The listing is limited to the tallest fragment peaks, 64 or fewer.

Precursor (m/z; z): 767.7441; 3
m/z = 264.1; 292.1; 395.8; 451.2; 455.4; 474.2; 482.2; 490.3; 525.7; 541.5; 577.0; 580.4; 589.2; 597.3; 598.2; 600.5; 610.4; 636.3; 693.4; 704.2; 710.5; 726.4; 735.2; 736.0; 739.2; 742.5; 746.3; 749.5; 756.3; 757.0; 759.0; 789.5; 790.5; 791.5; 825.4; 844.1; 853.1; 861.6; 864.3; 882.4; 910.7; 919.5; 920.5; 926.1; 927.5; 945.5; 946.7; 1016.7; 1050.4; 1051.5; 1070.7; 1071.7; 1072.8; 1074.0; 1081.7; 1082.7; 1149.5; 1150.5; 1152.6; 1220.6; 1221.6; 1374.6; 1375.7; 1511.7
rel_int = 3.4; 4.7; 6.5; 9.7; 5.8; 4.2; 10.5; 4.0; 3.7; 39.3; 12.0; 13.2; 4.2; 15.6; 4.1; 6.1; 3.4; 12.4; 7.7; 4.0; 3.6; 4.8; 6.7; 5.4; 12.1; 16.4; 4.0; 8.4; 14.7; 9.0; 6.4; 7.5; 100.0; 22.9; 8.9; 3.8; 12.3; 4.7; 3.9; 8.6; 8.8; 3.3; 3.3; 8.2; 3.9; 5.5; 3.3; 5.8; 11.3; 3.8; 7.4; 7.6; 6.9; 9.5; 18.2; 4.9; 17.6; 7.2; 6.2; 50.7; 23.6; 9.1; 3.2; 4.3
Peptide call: [+42.0106]-ARPDDEVGPAVAPGHPLEK[+304.2071] 0.99
Error: +0.8 ppm
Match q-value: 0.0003
Observed mass: 2300.210 Da
Marked peaks: y(4)²⁺ = 395.8 | y(1) = 451.2 | b(4) = 482.2 | b(9)²⁺ = 490.3 | b(10)²⁺ = 525.7 | y(7)²⁺ = 541.5 | y(8)²⁺ = 577.0 | y(2) = 580.4 | b(5) = 597.3 | b(5)+i = 598.2 | y(3) = 693.4 | y(11)²⁺ = 710.5 | b(6) = 726.4 | y(12)²⁺ = 739.2 | b(15)²⁺ = 756.3 | y(4) = 790.5 | y(4)+i = 791.5 | b(7) = 825.4 | y(14)-H2O²⁺ = 844.1 | y(14)²⁺ = 853.1 | b(17)²⁺ = 861.6 | b(8)-H2O = 864.3 | b(8) = 882.4 | y(15)²⁺ = 910.7 | b(18)²⁺ = 926.1 | y(5) = 927.5 | y(17)²⁺ = 1016.7 | b(10) = 1050.4 | b(10)+i = 1051.5 | y(7) = 1081.7 | y(7)+i = 1082.7 | b(11) = 1149.5 | b(11)+i = 1150.5 | y(8) = 1152.6 | b(12) = 1220.6 | b(12)+i = 1221.6 | b(14) = 1374.6 | b(14)+i = 1375.7 | b(15) = 1511.7

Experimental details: The sample was prepared from Rattus norvegicus. Tissue lysed, trypsin digested, TMTpro 16-plex labelled and pooled; high pH reversed-phase fractionation (20 fractions) or TiO2/FeNTA phosphopeptide enrichment; nano-LC Orbitrap Fusion Lumos, SPS-MS3. The sample: strain: Sprague Dawley; material: supraoptic nucleus (neuronal cell bodies); group: treatments mixed within TMT plex: control and 48 h water deprivation; fraction: 13. Enzyme: trypsin. The instrument was Orbitrap Fusion Lumos, and the fragmentation method was CID. Low-resolution MS/MS; allow 0.5 m/z on fragment masses.